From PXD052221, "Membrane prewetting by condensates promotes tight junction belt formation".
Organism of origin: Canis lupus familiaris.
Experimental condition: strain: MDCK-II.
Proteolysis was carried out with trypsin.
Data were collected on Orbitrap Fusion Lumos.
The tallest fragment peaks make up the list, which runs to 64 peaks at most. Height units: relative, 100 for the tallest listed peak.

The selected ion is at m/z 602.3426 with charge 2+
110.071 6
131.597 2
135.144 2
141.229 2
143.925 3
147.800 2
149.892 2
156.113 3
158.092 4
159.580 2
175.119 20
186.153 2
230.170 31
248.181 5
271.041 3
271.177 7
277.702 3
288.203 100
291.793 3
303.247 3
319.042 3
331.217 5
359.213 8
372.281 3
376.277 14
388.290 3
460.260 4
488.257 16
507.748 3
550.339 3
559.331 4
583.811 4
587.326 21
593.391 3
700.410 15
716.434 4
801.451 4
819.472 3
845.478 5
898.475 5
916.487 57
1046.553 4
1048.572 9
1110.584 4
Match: (tmt)-EEVLTDLR
Estimated probability: 0.99
Close rivals: none
Theoretical neutral mass: 1202.6710 Da | Matched intensity: 76% | Cleavages seen: 7 of 7 | Precursor neutral mass: 1202.671 Da | Order not fixed by the main ion series: none
Peak identities: y1-NH3 158.092; y1 175.119; cleaved tag 230.170; y2-NH3 271.177; y2 288.203; a1 331.217; b1 359.213; a2 460.260; b2 488.257; a3 559.331; b3 587.326; b4 700.410; y6 716.434; b5 801.451; y7 845.478; b6-H2O 898.475; b6 916.487